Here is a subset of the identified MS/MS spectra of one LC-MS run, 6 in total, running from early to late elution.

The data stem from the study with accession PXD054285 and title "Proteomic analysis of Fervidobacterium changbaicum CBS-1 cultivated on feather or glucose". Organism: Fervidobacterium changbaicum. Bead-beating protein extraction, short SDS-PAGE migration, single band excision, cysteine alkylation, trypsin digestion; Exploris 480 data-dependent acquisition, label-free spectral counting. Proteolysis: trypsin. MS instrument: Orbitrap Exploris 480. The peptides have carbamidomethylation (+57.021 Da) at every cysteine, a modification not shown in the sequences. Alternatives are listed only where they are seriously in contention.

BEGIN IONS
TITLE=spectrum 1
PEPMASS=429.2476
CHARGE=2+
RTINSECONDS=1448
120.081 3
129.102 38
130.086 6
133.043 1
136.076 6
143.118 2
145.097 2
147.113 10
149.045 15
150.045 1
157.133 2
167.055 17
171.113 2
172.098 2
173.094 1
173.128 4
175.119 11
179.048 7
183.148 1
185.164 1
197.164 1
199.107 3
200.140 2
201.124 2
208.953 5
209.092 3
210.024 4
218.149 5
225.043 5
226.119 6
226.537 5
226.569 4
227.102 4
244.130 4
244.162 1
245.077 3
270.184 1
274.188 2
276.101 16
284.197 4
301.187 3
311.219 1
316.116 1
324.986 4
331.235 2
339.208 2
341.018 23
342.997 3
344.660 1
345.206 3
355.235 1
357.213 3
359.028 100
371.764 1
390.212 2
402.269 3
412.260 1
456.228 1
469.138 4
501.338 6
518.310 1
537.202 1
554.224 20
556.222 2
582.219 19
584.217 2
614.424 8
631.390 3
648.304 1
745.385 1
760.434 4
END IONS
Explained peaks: y1 +K = 147.11 | y3 +GW = 390.21 | y4 +K = 518.31 | y5 +L = 631.39 | y6 +E = 760.43 | b2 +PE = 227.10 | y1-18 = 129.10 | y1-17 = 130.09 | b2-18 = 209.09 | a2 = 199.11
What it could be:
1. PELKGWK (high)
Error: -0.0 ppm | Explained intensity: 16% | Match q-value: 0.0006 | Taxon: Fervidobacterium changbaicum
Likely also present: DKIVALAK [z=2] - y2 = 218.15 | b2 = 244.13 | y3 = 331.24 | b3 = 357.21 | y4 = 402.27 | y5 = 501.34 | y6 = 614.42

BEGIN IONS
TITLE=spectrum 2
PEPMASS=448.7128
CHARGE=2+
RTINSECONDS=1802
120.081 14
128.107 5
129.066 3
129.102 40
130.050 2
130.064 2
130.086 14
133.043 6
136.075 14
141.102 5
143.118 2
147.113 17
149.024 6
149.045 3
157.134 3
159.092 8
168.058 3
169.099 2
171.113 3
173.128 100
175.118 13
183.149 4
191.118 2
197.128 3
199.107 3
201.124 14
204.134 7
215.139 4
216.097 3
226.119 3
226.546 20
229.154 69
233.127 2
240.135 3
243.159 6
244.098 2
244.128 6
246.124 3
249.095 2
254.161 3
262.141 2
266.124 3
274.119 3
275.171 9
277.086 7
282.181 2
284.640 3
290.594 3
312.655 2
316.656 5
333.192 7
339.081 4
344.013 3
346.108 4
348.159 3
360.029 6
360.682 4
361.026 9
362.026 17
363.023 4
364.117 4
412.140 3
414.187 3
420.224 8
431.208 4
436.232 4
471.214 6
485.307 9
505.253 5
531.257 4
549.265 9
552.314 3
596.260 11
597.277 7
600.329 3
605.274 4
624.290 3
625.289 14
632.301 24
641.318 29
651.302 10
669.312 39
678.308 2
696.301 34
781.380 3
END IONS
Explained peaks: y1 +K = 147.11 | y2 +W = 333.19 | y3 +S = 420.22 | y4 +E = 549.27 | y5 +M(ox) = 696.30 | b2 +SI = 201.12 | b3 +M(ox) = 348.16 | y1-18 = 129.10 | y1-17 = 130.09 | y4-18 = 531.26 | y5-64 = 632.30 | a2 = 173.13 | M(ox)ES-18 internal = 346.11 | M(ox)ES internal = 364.12 | imm(W) = 159.09
What it could be:
1. SIM(ox)ESWK (very high)
Error: +0.1 ppm | Explained intensity: 38% | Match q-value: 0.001 | Taxon: Fervidobacterium changbaicum

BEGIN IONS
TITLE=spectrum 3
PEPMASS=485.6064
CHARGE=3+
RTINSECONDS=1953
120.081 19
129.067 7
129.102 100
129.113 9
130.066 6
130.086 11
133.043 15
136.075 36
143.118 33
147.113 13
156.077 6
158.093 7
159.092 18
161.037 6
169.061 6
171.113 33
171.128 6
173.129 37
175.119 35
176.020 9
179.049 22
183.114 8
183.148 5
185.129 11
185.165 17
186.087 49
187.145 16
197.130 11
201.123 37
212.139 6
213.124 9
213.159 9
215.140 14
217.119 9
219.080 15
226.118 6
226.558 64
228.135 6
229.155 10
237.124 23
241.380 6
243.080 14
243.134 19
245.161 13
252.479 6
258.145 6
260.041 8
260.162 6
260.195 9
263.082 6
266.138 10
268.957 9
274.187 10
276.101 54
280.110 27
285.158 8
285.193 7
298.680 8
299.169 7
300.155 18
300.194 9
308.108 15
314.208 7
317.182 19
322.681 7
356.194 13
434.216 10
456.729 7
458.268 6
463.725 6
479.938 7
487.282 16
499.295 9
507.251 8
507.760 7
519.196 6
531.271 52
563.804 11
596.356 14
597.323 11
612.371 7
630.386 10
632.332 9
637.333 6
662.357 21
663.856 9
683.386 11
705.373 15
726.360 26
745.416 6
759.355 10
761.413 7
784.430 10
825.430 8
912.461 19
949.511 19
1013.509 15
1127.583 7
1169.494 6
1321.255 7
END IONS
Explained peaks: y1 +K = 147.11 | y4 +M(ox)FR = 597.32 | y5 +E = 726.36 | y6 +V = 825.43 | y7 +S = 912.46 | y7^2+ = 456.73 | y8 +T = 1013.51 | y8^2+ = 507.25 | y9^2+ +I = 563.80 | y11^2+ +TV = 663.86 | b6 = 630.39 | y1-18 = 129.10 | y1-17 = 130.09 | y8-64 = 949.51 | b2-18 = 212.14 | b2-17 = 213.12 | b6-18 = 612.37 | precursor-17^3+ = 479.94 | imm(F) = 120.08 | imm(R) = 129.11
What it could be:
1. KTVITSVEM(ox)FRK (high)
Error: +0.7 ppm | Explained intensity: 22% | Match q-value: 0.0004 | Taxon: Fervidobacterium changbaicum

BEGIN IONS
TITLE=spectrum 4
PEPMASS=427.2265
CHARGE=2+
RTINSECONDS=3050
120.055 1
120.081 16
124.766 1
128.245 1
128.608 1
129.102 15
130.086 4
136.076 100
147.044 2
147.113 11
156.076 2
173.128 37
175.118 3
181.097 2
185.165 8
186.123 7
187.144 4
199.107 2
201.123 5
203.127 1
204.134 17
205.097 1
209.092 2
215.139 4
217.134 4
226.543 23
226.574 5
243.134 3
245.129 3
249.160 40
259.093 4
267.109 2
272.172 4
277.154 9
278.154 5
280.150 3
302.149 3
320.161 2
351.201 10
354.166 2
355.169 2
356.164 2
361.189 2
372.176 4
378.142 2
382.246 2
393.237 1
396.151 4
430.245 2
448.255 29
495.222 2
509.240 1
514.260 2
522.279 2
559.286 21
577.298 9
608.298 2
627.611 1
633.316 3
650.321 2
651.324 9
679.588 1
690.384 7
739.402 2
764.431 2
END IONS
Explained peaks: y1 +K = 147.11 | y2 +G = 204.13 | y3 +F = 351.20 | y4 +P = 448.26 | y5 +E = 577.30 | y6 +L = 690.38 | b2 +YL = 277.15 | b5 +EPF = 650.32 | y1-18 = 129.10 | y1-17 = 130.09 | y2-18 = 186.12 | y4-18 = 430.25 | y5-18 = 559.29 | y5-18^2+ = 280.15 | a2 = 249.16 | FG internal = 205.10 | LE-28 internal = 215.14 | PF-28 internal = 217.13 | LE internal = 243.13 | PF internal = 245.13 | PFG internal = 302.15 | imm(F) = 120.08 | imm(Y) = 136.08
What it could be:
1. YLEPFGK (very high)
Error: +0.3 ppm | Explained intensity: 67% | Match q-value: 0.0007 | Taxon: Fervidobacterium changbaicum

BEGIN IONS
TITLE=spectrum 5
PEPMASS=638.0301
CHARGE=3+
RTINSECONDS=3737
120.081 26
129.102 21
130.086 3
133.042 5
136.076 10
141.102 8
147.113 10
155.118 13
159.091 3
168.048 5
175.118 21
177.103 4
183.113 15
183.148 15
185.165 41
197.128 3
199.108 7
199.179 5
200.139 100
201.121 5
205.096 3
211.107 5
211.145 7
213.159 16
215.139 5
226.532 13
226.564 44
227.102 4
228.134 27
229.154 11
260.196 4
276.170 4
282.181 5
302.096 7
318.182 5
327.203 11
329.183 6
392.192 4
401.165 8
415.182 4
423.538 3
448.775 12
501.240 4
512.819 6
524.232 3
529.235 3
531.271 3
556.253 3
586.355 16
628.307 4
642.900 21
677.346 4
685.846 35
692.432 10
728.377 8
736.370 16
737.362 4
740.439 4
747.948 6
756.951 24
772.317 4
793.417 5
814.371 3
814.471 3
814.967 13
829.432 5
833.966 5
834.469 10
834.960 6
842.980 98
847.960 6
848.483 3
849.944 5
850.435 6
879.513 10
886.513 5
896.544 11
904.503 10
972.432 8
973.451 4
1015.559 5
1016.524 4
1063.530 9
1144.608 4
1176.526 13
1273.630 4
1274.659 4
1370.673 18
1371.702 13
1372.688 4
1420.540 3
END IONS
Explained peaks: y1 +R = 175.12 | y8 = 896.54 | y8^2+ = 448.78 | y9^2+ +K = 512.82 | y10^2+ +F = 586.36 | y11^2+ +I = 642.90 | y12^2+ +V = 692.43 | y13^2+ +E = 756.95 | y14^2+ +D = 814.47 | y15^2+ +G = 842.98 | b2 +NI = 228.13 | b9 = 1016.52 | y8-17 = 879.51 | y13-18^2+ = 747.95 | y15-18^2+ = 833.97 | y15-17^2+ = 834.47 | b2-17 = 211.11 | a2 = 200.14 | VI-28 internal = 185.17 | VI internal = 213.16 | FK internal = 276.17 | GDE internal = 302.10 | GDEV internal = 401.17 | IGDE internal = 415.18 | imm(F) = 120.08
What it could be:
1. NIGDEVIFKPGGIIQRR (very high)
Error: -0.3 ppm | Explained intensity: 50% | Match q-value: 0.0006 | Taxon: Fervidobacterium changbaicum

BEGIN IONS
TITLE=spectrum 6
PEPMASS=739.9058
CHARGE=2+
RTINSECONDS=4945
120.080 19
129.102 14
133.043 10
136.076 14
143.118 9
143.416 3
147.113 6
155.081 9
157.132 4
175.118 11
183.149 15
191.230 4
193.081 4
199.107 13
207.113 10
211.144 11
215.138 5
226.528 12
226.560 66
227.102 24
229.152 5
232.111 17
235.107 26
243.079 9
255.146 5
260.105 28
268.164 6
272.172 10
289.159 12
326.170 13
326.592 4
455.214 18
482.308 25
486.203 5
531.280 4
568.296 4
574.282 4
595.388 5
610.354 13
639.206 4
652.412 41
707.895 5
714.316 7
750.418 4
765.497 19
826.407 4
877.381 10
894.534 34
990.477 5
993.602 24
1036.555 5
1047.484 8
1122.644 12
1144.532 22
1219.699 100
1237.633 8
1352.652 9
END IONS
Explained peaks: y1 +R = 175.12 | y2 +P = 272.17 | y4 +PI = 482.31 | y5 +L = 595.39 | y6 +G = 652.41 | y7 +I = 765.50 | y8 +E = 894.53 | y9 +V = 993.60 | y10 +E = 1122.64 | y11 +P = 1219.70 | y11^2+ = 610.35 | b2 +VC = 260.11 | b4 +PE = 486.20 | b6 +VE = 714.32 | y2-17 = 255.15 | a2 = 232.11 | LP-28 internal = 183.15 | PE-28 internal = 199.11 | LP internal = 211.14 | PE internal = 227.10 | GLP internal = 268.16 | PEV internal = 326.17 | PEVE internal = 455.21 | PEVEI internal = 568.30 | imm(C(cam)) = 133.04
What it could be:
1. VCPEVEIGLPIPR (very high)
Error: +0.5 ppm | Explained intensity: 59% | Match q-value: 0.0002 | Taxon: Fervidobacterium changbaicum